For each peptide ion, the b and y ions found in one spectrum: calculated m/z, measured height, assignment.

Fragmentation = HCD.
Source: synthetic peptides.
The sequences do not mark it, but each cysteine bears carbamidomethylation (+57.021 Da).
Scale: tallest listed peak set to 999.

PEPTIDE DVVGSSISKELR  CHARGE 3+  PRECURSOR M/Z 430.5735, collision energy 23
    175.119 = 3 [y1]
    215.103 = 130 [b2]
    288.203 = 23 [y2]
    314.171 = 12 [b3]
    316.690 = 1 [y5 2+]
    371.193 = 1 [b4]
    373.232 = 2 [y6 2+]
    416.748 = 10 [y7 2+]
    417.246 = 10 [y3]
    460.264 = 29 [y8 2+]
    488.775 = 338 [y9 2+]
    538.309 = 999 [y10 2+]
    545.341 = 6 [y4]
    587.843 = 2 [y11 2+]
    632.373 = 26 [y5]
    745.457 = 7 [y6]
    832.489 = 5 [y7]
    919.521 = 3 [y8]
    976.542 = 3 [y9]

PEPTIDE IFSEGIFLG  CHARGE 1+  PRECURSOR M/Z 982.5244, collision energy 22
    189.123 = 6 [y2]
    261.160 = 48 [b2]
    336.192 = 51 [y3]
    348.192 = 17 [b3]
    449.276 = 26 [y4]
    477.234 = 48 [b4]
    534.256 = 424 [b5]
    635.340 = 104 [y6]
    647.340 = 999 [b6]
    722.372 = 187 [y7]
    794.408 = 893 [b7]
    869.440 = 22 [y8]
    907.492 = 802 [b8]

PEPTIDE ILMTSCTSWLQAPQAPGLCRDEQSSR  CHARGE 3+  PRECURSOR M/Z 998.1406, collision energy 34
    175.119 = 999 [y1]
    227.175 = 932 [b2]
    477.242 = 195 [y4]
    606.284 = 503 [y5]
    652.804 = 268 [y11 2+]
    800.878 = 760 [y14 2+]
    836.397 = 468 [y15 2+]
    900.426 = 219 [y16 2+]
    956.968 = 435 [y17 2+]
    1050.008 = 165 [y18 2+]
    1093.524 = 329 [y19 2+]

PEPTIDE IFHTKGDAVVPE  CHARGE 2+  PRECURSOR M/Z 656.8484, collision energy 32
    148.060 = 29 [y1]
    245.113 = 999 [y2]
    344.182 = 38 [y3]
    398.219 = 68 [b3]
    435.727 = 16 [b8 2+]
    485.261 = 40 [b9 2+]
    499.266 = 51 [b4]
    514.287 = 18 [y5]
    627.361 = 17 [b5]
    799.410 = 26 [b7]
    870.447 = 51 [b8]
    969.515 = 180 [b9]
    1068.584 = 240 [b10]

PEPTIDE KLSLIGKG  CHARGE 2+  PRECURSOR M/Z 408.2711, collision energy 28
    204.134 = 752 [y2]
    242.186 = 394 [b2]
    261.156 = 402 [y3]
    370.755 = 43 [b7 2+]
    374.240 = 171 [y4]
    442.302 = 83 [b4]
    487.324 = 82 [y5]
    555.386 = 179 [b5]
    574.356 = 999 [y6]
    612.408 = 259 [b6]
    687.440 = 671 [y7]

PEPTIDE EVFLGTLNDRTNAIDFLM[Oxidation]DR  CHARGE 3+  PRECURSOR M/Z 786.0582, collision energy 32
    175.119 = 153 [y1]
    229.118 = 459 [b2]
    290.146 = 12 [y2]
    376.187 = 253 [b3]
    437.181 = 15 [y3]
    489.271 = 11 [b4]
    550.265 = 29 [y4]
    684.340 = 115 [y11 2+]
    697.334 = 184 [y5]
    741.854 = 29 [y12 2+]
    798.875 = 143 [y13 2+]
    812.361 = 152 [y6]
    855.417 = 182 [y14 2+]
    903.955 = 77 [b16 2+]
    905.941 = 167 [y15 2+]
    925.445 = 198 [y7]
    934.452 = 999 [y16 2+]
    960.497 = 25 [b17 2+]
    990.994 = 310 [y17 2+]
    996.482 = 31 [y8]
    1064.528 = 293 [y18 2+]
    1431.723 = 28 [b13]

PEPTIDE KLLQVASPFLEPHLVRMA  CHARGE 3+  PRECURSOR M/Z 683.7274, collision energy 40
    221.095 = 22 [y2]
    242.186 = 66 [b2]
    291.702 = 12 [b5 2+]
    363.708 = 330 [y6 2+]
    370.737 = 27 [b7 2+]
    377.197 = 113 [y3]
    412.234 = 172 [y7 2+]
    419.263 = 27 [b8 2+]
    476.265 = 232 [y4]
    476.755 = 11 [y8 2+]
    483.329 = 39 [b4]
    533.297 = 18 [y9 2+]
    582.397 = 57 [b5]
    589.349 = 419 [y5]
    653.434 = 42 [b6]
    655.358 = 76 [y11 2+]
    698.874 = 10 [y12 2+]
    726.408 = 226 [y6]
    734.392 = 20 [y13 2+]
    740.466 = 158 [b7]
    823.461 = 999 [y7]
    952.503 = 176 [y8]
    984.588 = 100 [b9]
    1065.587 = 121 [y9]
    1097.672 = 12 [b10]
    1212.656 = 57 [y10]
    1309.708 = 114 [y11]
    1396.741 = 40 [y12]
    1467.778 = 14 [y13]